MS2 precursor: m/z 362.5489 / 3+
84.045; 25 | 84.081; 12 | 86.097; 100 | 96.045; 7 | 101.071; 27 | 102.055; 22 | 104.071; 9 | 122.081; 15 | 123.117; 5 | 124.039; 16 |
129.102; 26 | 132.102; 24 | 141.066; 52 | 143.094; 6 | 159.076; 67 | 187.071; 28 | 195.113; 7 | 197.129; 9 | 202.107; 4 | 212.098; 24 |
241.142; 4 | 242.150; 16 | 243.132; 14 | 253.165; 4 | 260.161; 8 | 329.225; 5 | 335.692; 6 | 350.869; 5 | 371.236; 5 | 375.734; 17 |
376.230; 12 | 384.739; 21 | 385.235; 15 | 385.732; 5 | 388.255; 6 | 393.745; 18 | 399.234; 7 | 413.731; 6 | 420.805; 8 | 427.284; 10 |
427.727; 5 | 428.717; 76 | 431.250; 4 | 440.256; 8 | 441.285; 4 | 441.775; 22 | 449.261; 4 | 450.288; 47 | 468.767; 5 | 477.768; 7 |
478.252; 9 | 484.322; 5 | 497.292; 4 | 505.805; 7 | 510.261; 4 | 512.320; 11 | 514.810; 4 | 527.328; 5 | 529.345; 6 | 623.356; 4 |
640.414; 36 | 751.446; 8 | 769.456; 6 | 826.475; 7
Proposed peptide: GEIRELKQL (0.98)
Mods: none; Elemental formula: C47H84N14O15; Mass error: +0.7 ppm; Share of listed intensity explained: 55%; Cleavages seen: 6 of 8; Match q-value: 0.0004; From protein: Coiled-coil domain-containing protein 85B (CCDC85B, Q15834); Residues: 58-66; Protein's organism: Homo sapiens; Measured neutral mass: 1084.625 Da
Labelled peaks: {"132.102": "y1", "260.161": "y2", "388.255": "y3", "393.745": "y6(2+)", "450.288": "y7(2+)", "514.810": "y8(2+)", "187.071": "b2", "826.475": "b7", "477.768": "b8(2+)", "242.150": "y2-H2O", "243.132": "y2-NH3", "769.456": "y6-NH3", "384.739": "y6-H2O(2+)", "385.235": "y6-NH3(2+)", "441.285": "y7-H2O(2+)", "441.775": "y7-NH3(2+)", "505.805": "y8-H2O(2+)", "468.767": "b8-H2O(2+)", "159.076": "a2", "399.234": "int. EIR", "512.320": "int. IREL", "527.328": "int. RELK", "84.045": "imm E-H2O", "84.081": "imm K-NH3", "86.097": "imm L/I", "101.071": "imm Q", "102.055": "imm E"}

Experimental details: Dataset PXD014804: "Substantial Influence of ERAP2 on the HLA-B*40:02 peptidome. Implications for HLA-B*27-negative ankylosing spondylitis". Species sampled: Homo sapiens. Experimental condition: strain: HMy2.C1R transfected with HLA-B*40:02; material: B lymphoblastoid cells; extract: HLA class I-bound peptides (W6/32 immunoaffinity, acid elution). No digest: the peptides were measured without adding a protease. Instrument = Q Exactive; fragmentation = HCD.